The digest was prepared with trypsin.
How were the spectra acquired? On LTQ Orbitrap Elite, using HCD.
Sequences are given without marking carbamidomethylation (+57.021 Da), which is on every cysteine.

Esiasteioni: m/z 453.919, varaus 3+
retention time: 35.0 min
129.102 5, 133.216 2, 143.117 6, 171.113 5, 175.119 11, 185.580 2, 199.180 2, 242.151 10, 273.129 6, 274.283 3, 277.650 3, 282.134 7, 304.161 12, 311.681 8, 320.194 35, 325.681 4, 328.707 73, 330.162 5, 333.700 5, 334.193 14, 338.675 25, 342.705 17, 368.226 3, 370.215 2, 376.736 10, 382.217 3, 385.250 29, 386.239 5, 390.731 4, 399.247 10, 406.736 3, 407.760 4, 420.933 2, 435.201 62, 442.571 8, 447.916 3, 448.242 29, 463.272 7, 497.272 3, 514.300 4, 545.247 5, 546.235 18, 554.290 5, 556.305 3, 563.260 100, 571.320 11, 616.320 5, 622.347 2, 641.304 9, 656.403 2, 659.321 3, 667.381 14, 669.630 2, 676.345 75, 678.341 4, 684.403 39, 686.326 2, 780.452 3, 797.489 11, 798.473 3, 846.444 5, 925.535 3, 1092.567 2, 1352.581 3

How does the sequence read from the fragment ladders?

The neutral mass is 1358.735 Da for the 3+ precursor at m/z 453.919.

The y ions, taken from the C-terminus, build up from water plus a proton (19.018):
y1 175.119: +156.101 = R
y2 304.161: +129.042 = E
y3 435.201: +131.040 = M
y4 563.260: +128.059 = Q
y5 676.345: +113.085 = L/I
y7 846.444: +170.099 = a gap that may be A + V, or G + L/I (this step gives no order)
Beyond the last y ion, up to the whole peptide (MH+): 513.30 = residues not identified by this step

Here is the b series, read from the N-terminus and starting from a proton (1.007):
b 386.239: +385.232 = residues not identified by this step
b 514.300: +128.061 = Q
b 571.320: +57.020 = G
b 684.403: +113.083 = L/I
b 797.489: +113.086 = L/I

So far the sequence reads (385.232 Da)QGLLQMER, with masses in place of the unread parts. Any L could be I.

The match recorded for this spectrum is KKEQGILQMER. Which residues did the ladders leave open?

385.232 = KKE (calculated 385.233)
Its calculated mass is 1358.734 Da, and the precursor gives 1358.735.

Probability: 99%
Interpreted peaks: b2^2 = 129.102, int. GI-CO = 143.117, int. GI = 171.113, y1 = 175.119, int. LQ = 242.151, y4-H2O^2 = 273.129, b5-NH3^2 = 277.650, y4^2 = 282.134, y2 = 304.161, y5-NH3^2 = 330.162, b6-H2O^2 = 333.700, b6-NH3^2 = 334.193, y5^2 = 338.675, b6^2 = 342.705, b3-H2O = 368.226, b3 = 386.239, b7-NH3^2 = 390.731, b7^2 = 399.247, y3 = 435.201, parent-H2O^3 = 447.916, parent-NH3^3 = 448.242, b8^2 = 463.272, b4-NH3 = 497.272, b4 = 514.300, y4-H2O = 545.247, y4-NH3 = 546.235, b5-NH3 = 554.290, y4 = 563.260, b5 = 571.320, y10^2 = 616.320, y5-NH3 = 659.321, b6-NH3 = 667.381, y5 = 676.345, b6 = 684.403, b7-NH3 = 780.452, b7 = 797.489, y7 = 846.444